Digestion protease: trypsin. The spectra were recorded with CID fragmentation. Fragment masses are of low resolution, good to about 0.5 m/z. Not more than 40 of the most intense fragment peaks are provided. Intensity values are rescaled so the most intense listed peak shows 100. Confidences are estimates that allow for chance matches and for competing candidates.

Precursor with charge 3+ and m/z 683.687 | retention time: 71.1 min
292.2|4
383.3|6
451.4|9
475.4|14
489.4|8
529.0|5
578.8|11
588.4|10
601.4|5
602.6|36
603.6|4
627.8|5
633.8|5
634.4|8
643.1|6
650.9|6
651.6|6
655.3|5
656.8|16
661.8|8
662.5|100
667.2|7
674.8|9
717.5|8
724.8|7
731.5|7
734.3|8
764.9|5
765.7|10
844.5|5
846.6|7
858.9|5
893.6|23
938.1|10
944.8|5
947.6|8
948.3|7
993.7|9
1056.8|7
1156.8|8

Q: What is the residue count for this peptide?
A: Residue count: 13.

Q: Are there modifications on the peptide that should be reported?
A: The answer is yes: a TMTpro tag on the N-terminus and oxidation on M7.

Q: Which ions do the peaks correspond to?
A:
475.4,y3
588.4,y4
717.5,y5
846.6,y6
993.7,y7
1156.8,y8
578.8,y8^2+
643.1,y9^2+
724.8,y10^2+
489.4,b2
765.7,b4
893.6,b5
1056.8,b6
529.0,b6^2+
667.2,b8^2+
731.5,b9^2+
938.1,b12^2+
602.6,b3 or b7^2+

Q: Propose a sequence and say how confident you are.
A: (tmtpro)-AIIYQYM(ox)EEIYHR, 99%

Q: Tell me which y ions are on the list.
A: y3, y4, y5, y6, y7, y8, y9 and y10.